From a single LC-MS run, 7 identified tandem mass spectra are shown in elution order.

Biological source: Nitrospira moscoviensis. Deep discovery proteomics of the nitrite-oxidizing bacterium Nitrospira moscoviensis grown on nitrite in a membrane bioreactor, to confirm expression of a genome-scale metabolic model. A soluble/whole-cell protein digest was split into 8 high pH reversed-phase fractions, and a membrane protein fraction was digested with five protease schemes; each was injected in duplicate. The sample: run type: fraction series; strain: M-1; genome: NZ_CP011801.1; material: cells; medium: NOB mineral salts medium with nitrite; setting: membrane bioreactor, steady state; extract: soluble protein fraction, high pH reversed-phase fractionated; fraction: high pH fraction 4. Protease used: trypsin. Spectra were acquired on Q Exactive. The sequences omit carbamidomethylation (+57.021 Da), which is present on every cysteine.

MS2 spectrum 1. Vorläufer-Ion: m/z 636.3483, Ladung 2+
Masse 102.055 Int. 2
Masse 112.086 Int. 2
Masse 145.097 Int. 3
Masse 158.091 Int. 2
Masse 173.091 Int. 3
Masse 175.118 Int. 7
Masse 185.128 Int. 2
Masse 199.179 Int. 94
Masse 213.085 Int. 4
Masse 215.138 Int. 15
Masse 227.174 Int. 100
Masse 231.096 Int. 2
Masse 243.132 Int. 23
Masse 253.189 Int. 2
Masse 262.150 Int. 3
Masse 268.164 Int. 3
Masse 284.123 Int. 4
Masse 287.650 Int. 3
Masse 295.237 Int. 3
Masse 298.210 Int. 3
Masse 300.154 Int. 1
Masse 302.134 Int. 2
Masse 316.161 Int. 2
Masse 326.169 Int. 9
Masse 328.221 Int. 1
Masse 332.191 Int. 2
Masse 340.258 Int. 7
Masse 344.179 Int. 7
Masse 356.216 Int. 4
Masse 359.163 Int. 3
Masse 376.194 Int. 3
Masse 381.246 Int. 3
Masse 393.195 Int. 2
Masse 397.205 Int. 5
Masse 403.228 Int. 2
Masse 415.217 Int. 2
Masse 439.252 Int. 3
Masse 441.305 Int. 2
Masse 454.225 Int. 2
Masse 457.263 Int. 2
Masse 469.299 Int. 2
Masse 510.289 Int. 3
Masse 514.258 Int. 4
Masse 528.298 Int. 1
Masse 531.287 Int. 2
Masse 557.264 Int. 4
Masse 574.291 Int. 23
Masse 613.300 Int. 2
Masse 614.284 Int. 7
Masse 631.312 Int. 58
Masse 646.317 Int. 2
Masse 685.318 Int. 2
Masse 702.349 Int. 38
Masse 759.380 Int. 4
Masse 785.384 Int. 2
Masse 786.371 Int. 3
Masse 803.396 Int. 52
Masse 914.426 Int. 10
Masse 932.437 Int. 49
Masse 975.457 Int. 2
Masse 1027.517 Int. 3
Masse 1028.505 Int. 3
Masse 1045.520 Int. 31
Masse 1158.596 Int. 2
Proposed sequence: LLIETAGPTNSR
P(correct): 99%
Alternative assignments: n/a
Precursor mass error: -4.8 ppm | Species: Nitrospira moscoviensis | Precursor neutral mass: 1270.682 Da
Annotated peaks: 175.12 -> y1 | 262.15 -> y2 | 376.19 -> y3 | 574.29 -> y5 | 631.31 -> y6 | 316.16 -> y6²⁺ | 702.35 -> y7 | 803.40 -> y8 | 932.44 -> y9 | 1045.52 -> y10 | 1158.60 -> y11 | 227.17 -> b2 | 340.26 -> b3 | 469.30 -> b4 | 158.09 -> y1-NH3 | 359.16 -> y3-NH3 | 557.26 -> y5-NH3 | 613.30 -> y6-H2O | 614.28 -> y6-NH3 | 685.32 -> y7-NH3 | 785.38 -> y8-H2O | 786.37 -> y8-NH3 | 393.20 -> y8-H2O²⁺ | 914.43 -> y9-H2O | 1027.52 -> y10-H2O | 514.26 -> y10-H2O²⁺ | 199.18 -> a2 | 441.31 -> a4 | 145.10 -> int. TA-CO | 173.09 -> int. TA | 213.09 -> int. ET-H2O | 215.14 -> int. IE-CO | 231.10 -> int. ET | 243.13 -> int. IE | 284.12 -> int. ETA-H2O | 302.13 -> int. ETA | 326.17 -> int. IET-H2O | 344.18 -> int. IET | 356.22 -> int. LIE | 415.22 -> int. IETA | 457.26 -> int. LIET | 102.06 -> imm E | 112.09 -> imm R-NH3
Further peaks fit a co-eluting peptide: ILADTLDQANAK, charge 2, m/z 636.84; its peaks: 298.21 -> b3 | 332.19 -> y3 | 403.23 -> y4 | 531.29 -> y5

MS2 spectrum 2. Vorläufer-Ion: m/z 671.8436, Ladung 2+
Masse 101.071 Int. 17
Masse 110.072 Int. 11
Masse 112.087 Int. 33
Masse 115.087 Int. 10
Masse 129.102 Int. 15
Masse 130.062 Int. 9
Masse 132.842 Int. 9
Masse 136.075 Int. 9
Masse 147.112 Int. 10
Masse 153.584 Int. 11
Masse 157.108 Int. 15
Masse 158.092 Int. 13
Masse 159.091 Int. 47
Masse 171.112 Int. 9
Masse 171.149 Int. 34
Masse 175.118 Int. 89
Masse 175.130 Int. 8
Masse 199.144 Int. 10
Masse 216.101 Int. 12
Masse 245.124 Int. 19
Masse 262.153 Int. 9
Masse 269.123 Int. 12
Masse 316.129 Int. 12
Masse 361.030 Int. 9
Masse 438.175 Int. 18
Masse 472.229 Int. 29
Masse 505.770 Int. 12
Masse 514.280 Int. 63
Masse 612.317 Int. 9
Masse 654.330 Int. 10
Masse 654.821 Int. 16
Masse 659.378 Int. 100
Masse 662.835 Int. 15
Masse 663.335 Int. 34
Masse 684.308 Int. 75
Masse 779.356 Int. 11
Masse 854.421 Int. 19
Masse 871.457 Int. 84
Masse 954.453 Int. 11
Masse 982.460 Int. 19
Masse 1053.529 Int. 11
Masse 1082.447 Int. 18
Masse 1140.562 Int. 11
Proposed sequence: WERPDGLQVSR
P(correct): 99%
Alternative assignments: n/a
Precursor mass error: -4.7 ppm | Species: Nitrospira moscoviensis | Precursor neutral mass: 1341.673 Da
Annotated peaks: 175.12 -> y1 | 262.15 -> y2 | 659.38 -> y6 | 871.46 -> y8 | 514.28 -> y9²⁺ | 316.13 -> b2 | 472.23 -> b3 | 684.31 -> b5 | 854.42 -> b7 | 982.46 -> b8 | 157.11 -> y1-H2O | 158.09 -> y1-NH3 | 245.12 -> y2-NH3 | 505.77 -> y9-NH3²⁺ | 662.84 -> parent-H2O²⁺ | 663.34 -> parent-NH3²⁺ | 171.11 -> int. GL | 101.07 -> imm Q | 112.09 -> imm R-NH3 | 159.09 -> imm W

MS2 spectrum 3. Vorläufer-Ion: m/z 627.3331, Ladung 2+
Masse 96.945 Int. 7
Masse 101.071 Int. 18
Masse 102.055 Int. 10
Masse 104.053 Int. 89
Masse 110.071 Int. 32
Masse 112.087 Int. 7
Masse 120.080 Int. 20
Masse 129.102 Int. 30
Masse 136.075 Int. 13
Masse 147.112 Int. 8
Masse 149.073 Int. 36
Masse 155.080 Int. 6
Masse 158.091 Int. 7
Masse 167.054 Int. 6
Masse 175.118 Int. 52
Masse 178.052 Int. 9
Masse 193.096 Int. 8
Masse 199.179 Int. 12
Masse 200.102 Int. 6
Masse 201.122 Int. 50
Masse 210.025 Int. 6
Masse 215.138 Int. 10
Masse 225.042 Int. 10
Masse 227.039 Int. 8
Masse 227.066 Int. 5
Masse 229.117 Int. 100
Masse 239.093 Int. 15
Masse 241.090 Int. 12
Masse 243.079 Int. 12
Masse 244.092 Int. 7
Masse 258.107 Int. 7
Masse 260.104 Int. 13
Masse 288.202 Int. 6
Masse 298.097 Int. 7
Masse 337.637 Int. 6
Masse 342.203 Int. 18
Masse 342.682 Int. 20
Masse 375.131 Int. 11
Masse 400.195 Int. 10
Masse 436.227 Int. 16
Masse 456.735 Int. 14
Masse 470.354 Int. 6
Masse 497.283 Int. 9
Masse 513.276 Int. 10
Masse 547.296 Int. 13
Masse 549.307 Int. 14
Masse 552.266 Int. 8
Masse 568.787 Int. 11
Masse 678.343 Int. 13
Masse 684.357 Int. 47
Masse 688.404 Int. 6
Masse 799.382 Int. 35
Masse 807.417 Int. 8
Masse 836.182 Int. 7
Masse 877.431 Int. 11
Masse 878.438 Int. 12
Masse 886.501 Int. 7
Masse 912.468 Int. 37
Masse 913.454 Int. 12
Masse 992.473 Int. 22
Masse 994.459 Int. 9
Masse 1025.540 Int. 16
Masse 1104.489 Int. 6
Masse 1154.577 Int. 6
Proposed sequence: VEILDHCVLR
P(correct): 99%
Alternative assignments: n/a
Precursor mass error: -6.5 ppm | Species: Nitrospira moscoviensis | Precursor neutral mass: 1252.652 Da
Annotated peaks: 175.12 -> y1 | 288.20 -> y2 | 547.30 -> y4 | 684.36 -> y5 | 342.68 -> y5²⁺ | 799.38 -> y6 | 400.20 -> y6²⁺ | 912.47 -> y7 | 456.74 -> y7²⁺ | 1025.54 -> y8 | 513.28 -> y8²⁺ | 1154.58 -> y9 | 229.12 -> b2 | 342.20 -> b3 | 158.09 -> y1-NH3 | 568.79 -> y9-H2O²⁺ | 201.12 -> a2 | 298.10 -> int. HC | 102.06 -> imm E | 110.07 -> imm H | 112.09 -> imm R-NH3
Further peaks fit a co-eluting peptide: MQDAQELFNR, charge 2, m/z 626.29; its peaks: 260.10 -> b2 | 375.13 -> b3 | 436.23 -> y3 | 549.31 -> y4 | 992.47 -> y8

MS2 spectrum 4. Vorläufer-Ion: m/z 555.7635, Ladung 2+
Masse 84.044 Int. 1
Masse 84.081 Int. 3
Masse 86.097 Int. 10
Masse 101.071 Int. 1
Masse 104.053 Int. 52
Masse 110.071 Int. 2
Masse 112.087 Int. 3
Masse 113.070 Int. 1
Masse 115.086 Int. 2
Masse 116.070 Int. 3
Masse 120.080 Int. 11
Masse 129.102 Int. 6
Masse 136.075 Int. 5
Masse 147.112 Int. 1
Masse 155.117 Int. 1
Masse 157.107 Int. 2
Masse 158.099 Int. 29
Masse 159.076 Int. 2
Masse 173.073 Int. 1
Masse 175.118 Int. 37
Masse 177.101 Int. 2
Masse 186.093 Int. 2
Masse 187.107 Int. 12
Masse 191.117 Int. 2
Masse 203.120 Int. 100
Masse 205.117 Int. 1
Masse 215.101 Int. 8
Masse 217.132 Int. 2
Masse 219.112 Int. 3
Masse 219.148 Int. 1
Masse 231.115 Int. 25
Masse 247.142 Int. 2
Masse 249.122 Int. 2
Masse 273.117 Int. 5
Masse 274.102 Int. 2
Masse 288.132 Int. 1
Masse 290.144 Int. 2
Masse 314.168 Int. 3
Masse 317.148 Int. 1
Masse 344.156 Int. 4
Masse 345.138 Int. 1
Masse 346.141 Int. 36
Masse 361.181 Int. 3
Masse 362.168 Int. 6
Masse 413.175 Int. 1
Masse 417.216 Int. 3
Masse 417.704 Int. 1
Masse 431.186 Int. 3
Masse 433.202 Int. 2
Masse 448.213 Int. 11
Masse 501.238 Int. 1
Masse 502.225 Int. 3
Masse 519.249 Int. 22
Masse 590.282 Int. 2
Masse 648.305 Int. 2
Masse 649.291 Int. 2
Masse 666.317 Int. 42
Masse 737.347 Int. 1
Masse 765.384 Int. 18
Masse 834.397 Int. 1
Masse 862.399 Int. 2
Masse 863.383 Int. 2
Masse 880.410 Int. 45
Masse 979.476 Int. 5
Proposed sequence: MVDVFASADR
P(correct): 99%
Alternative assignments: n/a
Precursor mass error: -4.6 ppm | Species: Nitrospira moscoviensis | Precursor neutral mass: 1109.512 Da
Annotated peaks: 175.12 -> y1 | 290.14 -> y2 | 361.18 -> y3 | 448.21 -> y4 | 519.25 -> y5 | 666.32 -> y6 | 765.38 -> y7 | 880.41 -> y8 | 979.48 -> y9 | 231.12 -> b2 | 346.14 -> b3 | 157.11 -> y1-H2O | 273.12 -> y2-NH3 | 344.16 -> y3-NH3 | 431.19 -> y4-NH3 | 501.24 -> y5-H2O | 502.23 -> y5-NH3 | 648.31 -> y6-H2O | 649.29 -> y6-NH3 | 862.40 -> y8-H2O | 863.38 -> y8-NH3 | 203.12 -> a2 | 159.08 -> int. AS | 187.11 -> int. VD-CO | 191.12 -> int. FA-CO | 215.10 -> int. VD | 219.11 -> int. FA | 219.15 -> int. VF-CO | 247.14 -> int. VF | 274.10 -> int. SAD | 314.17 -> int. VDV | 345.14 -> int. ASAD | 362.17 -> int. DVF | 433.20 -> int. DVFA | 104.05 -> imm M | 112.09 -> imm R-NH3 | 120.08 -> imm F

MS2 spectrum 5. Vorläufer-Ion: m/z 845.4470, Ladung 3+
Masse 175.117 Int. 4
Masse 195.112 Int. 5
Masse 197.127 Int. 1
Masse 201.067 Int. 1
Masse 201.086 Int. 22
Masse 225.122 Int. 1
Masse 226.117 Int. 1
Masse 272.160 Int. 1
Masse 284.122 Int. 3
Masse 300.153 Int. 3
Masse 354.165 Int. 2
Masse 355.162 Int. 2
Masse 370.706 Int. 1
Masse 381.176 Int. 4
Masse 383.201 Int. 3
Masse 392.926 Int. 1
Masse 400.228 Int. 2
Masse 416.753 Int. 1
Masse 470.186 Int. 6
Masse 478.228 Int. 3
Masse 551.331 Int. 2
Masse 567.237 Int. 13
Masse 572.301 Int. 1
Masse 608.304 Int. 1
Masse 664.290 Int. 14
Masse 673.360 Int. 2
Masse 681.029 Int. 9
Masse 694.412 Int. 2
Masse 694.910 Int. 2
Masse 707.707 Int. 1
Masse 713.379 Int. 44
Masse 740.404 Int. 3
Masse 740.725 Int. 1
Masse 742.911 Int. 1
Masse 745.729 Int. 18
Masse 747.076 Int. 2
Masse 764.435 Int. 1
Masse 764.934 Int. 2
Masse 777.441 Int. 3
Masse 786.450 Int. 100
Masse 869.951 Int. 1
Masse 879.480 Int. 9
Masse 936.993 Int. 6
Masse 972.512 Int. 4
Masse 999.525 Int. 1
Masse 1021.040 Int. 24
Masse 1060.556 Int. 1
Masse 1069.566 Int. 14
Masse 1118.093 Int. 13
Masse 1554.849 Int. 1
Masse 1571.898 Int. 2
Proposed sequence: AEVPPPADADPSPLRPLAPAATPQR
P(correct): 99%
Alternative assignments: n/a
Precursor mass error: -3.8 ppm | Species: Nitrospira moscoviensis | Precursor neutral mass: 2533.319 Da
Annotated peaks: 175.12 -> y1 | 400.23 -> y3 | 740.40 -> y7 | 370.71 -> y7²⁺ | 694.41 -> y13²⁺ | 1571.90 -> y15 | 786.45 -> y15²⁺ | 879.48 -> y17²⁺ | 936.99 -> y18²⁺ | 972.51 -> y19²⁺ | 1021.04 -> y20²⁺ | 1069.57 -> y21²⁺ | 1118.09 -> y22²⁺ | 745.73 -> y22³⁺ | 201.09 -> b2 | 300.15 -> b3 | 383.20 -> y3-NH3 | 1554.85 -> y15-NH3 | 777.44 -> y15-H2O²⁺ | 1060.56 -> y21-H2O²⁺ | 272.16 -> a3 | 195.11 -> int. PP | 197.13 -> int. VP | 226.12 -> int. PQ | 284.12 -> int. PAD | 355.16 -> int. PADA | 381.18 -> int. PPAD | 470.19 -> int. PADAD | 478.23 -> int. PPPAD | 551.33 -> int. PSPLR | 567.24 -> int. PPADAD | 694.91 -> y13²⁺ M+1

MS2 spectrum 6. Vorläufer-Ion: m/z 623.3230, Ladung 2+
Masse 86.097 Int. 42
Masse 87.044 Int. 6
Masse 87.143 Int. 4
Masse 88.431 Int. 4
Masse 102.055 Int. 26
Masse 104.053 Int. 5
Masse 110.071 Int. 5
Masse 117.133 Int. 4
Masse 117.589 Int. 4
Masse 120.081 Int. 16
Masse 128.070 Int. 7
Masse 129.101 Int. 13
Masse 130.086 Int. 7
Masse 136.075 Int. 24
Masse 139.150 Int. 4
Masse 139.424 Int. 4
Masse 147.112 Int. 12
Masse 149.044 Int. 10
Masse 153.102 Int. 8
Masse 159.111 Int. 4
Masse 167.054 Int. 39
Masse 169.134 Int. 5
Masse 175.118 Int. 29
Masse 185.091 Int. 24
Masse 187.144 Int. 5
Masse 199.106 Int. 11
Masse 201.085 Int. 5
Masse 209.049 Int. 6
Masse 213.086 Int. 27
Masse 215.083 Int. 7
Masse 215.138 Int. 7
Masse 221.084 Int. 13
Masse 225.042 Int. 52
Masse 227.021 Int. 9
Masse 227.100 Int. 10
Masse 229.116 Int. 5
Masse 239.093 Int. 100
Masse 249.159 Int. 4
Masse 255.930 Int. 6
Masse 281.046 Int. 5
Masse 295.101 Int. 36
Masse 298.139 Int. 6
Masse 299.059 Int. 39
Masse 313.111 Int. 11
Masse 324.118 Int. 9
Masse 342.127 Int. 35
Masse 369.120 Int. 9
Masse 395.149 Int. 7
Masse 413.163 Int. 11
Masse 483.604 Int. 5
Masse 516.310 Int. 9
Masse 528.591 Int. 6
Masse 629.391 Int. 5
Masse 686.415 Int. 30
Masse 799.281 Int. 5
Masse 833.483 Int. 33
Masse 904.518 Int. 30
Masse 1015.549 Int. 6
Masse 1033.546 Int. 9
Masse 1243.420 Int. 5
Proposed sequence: DPEAFGLLVER
P(correct): 99%
Alternative assignments: n/a
Precursor mass error: -6.9 ppm | Species: Nitrospira moscoviensis | Precursor neutral mass: 1244.631 Da
Annotated peaks: 175.12 -> y1 | 516.31 -> y4 | 629.39 -> y5 | 686.42 -> y6 | 833.48 -> y7 | 904.52 -> y8 | 213.09 -> b2 | 342.13 -> b3 | 413.16 -> b4 | 1015.55 -> y9-H2O | 324.12 -> b3-H2O | 395.15 -> b4-H2O | 185.09 -> a2 | 298.14 -> int. PEA | 86.10 -> imm L/I | 102.06 -> imm E | 120.08 -> imm F

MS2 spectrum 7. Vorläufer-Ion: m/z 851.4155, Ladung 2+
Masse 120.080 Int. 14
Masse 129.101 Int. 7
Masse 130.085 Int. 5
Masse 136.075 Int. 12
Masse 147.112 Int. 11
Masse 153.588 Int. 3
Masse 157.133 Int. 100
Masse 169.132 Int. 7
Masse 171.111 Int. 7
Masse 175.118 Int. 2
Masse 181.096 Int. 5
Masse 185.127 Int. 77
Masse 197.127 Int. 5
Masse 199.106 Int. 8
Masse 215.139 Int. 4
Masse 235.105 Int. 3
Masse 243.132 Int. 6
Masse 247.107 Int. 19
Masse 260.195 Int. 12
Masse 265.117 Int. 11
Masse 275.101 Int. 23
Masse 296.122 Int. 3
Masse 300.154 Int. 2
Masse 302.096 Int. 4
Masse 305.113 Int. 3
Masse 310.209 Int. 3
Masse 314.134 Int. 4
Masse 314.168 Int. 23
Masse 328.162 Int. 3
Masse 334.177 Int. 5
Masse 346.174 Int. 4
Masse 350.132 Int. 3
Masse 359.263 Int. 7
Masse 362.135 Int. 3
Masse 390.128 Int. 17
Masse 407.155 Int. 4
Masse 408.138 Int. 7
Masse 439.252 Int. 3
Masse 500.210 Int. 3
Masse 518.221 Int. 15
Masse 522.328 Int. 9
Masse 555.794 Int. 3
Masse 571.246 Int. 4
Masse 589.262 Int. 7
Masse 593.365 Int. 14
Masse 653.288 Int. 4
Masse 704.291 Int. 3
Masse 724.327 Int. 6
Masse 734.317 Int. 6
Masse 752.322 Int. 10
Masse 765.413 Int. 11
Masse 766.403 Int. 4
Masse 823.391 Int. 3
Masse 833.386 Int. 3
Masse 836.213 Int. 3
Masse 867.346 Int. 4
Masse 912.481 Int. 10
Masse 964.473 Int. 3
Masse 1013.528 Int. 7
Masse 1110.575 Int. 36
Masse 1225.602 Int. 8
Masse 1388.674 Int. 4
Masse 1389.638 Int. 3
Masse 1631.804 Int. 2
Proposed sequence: AIEYDPTFGDAYVLK
P(correct): 99%
Alternative assignments: n/a
Precursor mass error: -7.8 ppm | Species: Nitrospira moscoviensis | Precursor neutral mass: 1700.816 Da
Annotated peaks: 147.11 -> y1 | 260.20 -> y2 | 359.26 -> y3 | 522.33 -> y4 | 593.37 -> y5 | 765.41 -> y7 | 912.48 -> y8 | 1013.53 -> y9 | 1110.58 -> y10 | 555.79 -> y10²⁺ | 1225.60 -> y11 | 1388.67 -> y12 | 185.13 -> b2 | 314.17 -> b3 | 129.10 -> y1-H2O | 130.09 -> y1-NH3 | 157.13 -> a2 | 171.11 -> int. PT-CO | 181.10 -> int. PT-H2O | 199.11 -> int. PT | 215.14 -> int. IE-CO | 235.11 -> int. AY | 243.13 -> int. IE | 296.12 -> int. DPT-H2O | 314.13 -> int. DPT | 328.16 -> int. PTF-H2O | 334.18 -> int. AYV | 346.17 -> int. PTF | 350.13 -> int. DAY | 390.13 -> int. EYD-H2O | 407.16 -> int. GDAY | 408.14 -> int. EYD | 518.22 -> int. PTFGD | 589.26 -> int. PTFGDA | 120.08 -> imm F | 136.08 -> imm Y